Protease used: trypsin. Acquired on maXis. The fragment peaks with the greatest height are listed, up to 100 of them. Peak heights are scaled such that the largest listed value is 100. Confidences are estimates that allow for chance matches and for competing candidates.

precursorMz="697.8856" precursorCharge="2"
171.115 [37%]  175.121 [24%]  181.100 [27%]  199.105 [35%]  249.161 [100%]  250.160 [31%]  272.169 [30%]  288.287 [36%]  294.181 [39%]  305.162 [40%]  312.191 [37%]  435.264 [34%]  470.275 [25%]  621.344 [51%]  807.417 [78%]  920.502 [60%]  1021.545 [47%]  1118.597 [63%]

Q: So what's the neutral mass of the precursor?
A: M = (m/z − 1.00728) × 2 = 1393.757 Da.

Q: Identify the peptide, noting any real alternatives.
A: {"IYPTIWWLFR": 0.99}

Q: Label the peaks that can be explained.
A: 435.264 [y3], 621.344 [y4], 807.417 [y5], 920.502 [y6], 1021.545 [y7], 1118.597 [y8], 199.105 [internal PT]

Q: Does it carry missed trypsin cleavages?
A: No.

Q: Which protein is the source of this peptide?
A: Glucose-6-phosphate 1-dehydrogenase (G6PD, P11413), residues 48 to 57.